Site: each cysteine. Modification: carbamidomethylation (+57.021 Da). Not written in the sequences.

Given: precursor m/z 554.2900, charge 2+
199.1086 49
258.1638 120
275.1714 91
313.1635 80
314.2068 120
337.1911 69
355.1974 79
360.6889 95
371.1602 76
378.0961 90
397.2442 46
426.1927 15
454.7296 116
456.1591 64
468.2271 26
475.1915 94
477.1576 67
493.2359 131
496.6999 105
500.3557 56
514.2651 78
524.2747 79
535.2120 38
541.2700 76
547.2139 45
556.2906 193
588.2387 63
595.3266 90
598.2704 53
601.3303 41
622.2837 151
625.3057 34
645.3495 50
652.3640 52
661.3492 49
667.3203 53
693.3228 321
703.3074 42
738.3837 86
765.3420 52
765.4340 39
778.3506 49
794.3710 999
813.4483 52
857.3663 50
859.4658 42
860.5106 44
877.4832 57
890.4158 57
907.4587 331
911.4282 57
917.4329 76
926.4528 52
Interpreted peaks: y2 at 275.17 | y5 at 622.28 | y6 at 693.32 | y7 at 794.37 | y8 at 907.46 | b3 at 314.21 | b4-H2O at 397.24
Assignment: SLITAESMQK - 0.99
Elemental formula: C46H82N12O17S; Calculated mass: 1106.5642 Da; Bonds covered: 5 of 9; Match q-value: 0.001; Protein match: Nucleotide-binding universal stress protein, UspA family (SAMN05444388_104354, A0A1M5MY90); Residues: 50-59; Taxon: Flavobacterium johnsoniae; Measured neutral mass: 1106.565 Da; Cleavage: one end was not made by the enzyme

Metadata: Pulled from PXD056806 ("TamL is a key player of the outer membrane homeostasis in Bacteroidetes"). The sample originates from Flavobacterium johnsoniae. Experimental condition: medium: CYE medium. Protease for the digest: trypsin. Analysis was carried out on timsTOF Pro.